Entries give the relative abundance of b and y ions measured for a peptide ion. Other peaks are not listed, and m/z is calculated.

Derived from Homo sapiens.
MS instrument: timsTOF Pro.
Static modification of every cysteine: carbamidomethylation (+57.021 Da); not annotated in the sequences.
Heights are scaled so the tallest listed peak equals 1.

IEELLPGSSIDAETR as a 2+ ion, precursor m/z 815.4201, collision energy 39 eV
1032.496 -- 1.00 (y10)
372.177 -- 0.71 (b3)
598.345 -- 0.51 (b5)
878.421 -- 0.45 (y8)
485.261 -- 0.44 (b4)
243.134 -- 0.35 (b2)
476.246 -- 0.31 (y4)
935.443 -- 0.28 (y9)
695.397 -- 0.23 (b6)
1145.580 -- 0.22 (y11)
839.451 -- 0.17 (b8)
591.273 -- 0.15 (y5)
791.389 -- 0.13 (y7)
1258.664 -- 0.04 (y12)

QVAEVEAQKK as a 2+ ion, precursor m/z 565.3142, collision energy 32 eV
902.494 -- 1.00 (y8)
702.414 -- 0.91 (y6)
474.303 -- 0.67 (y4)
831.457 -- 0.63 (y7)
603.346 -- 0.47 (y5)
299.171 -- 0.24 (b3)
727.362 -- 0.20 (b7)
1001.563 -- 0.07 (y9)

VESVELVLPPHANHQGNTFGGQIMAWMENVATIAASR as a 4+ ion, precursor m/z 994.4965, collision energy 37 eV
689.394 -- 1.00 (y7)
1213.117 -- 0.39 (b23++)
517.309 -- 0.35 (y5)
1278.637 -- 0.34 (b24++)
710.356 -- 0.32 (y13++)
674.838 -- 0.30 (y12++)
1419.705 -- 0.29 (y13)
1314.155 -- 0.28 (b25++)
902.505 -- 0.27 (y9)
756.414 -- 0.26 (b7)
788.462 -- 0.26 (y8)
544.261 -- 0.26 (b5)
1035.524 -- 0.23 (b19++)
1348.668 -- 0.21 (y12)
869.498 -- 0.19 (b8)
618.357 -- 0.17 (y6)
1162.589 -- 0.14 (y11)
1156.575 -- 0.13 (b22++)
1031.548 -- 0.03 (y10)

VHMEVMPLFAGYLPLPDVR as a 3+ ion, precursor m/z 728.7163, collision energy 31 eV
696.404 -- 1.00 (y6)
542.770 -- 0.56 (b9++)
606.799 -- 0.48 (b11++)
578.288 -- 0.44 (b10++)
1029.573 -- 0.37 (y9)
937.463 -- 0.36 (b8)
469.235 -- 0.29 (b8++)
599.351 -- 0.28 (y5)
688.331 -- 0.28 (b12++)
486.267 -- 0.26 (y4)
809.488 -- 0.24 (y7)
596.286 -- 0.22 (b5)
1212.590 -- 0.21 (b11)
727.327 -- 0.21 (b6)
972.551 -- 0.20 (y8)
1084.532 -- 0.17 (b9)
1375.654 -- 0.14 (b12)
1100.610 -- 0.09 (y10)

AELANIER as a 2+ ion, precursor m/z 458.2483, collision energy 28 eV
715.410 -- 1.00 (y6)
602.326 -- 0.77 (y5)
531.289 -- 0.42 (y4)
314.171 -- 0.40 (b3)
844.452 -- 0.04 (y7)

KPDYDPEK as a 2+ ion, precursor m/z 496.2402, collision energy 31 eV
651.298 -- 1.00 (y5)
845.368 -- 0.72 (b7)
863.378 -- 0.67 (y7)
619.272 -- 0.66 (b5)
488.235 -- 0.52 (y4)
716.325 -- 0.50 (b6)
373.208 -- 0.48 (y3)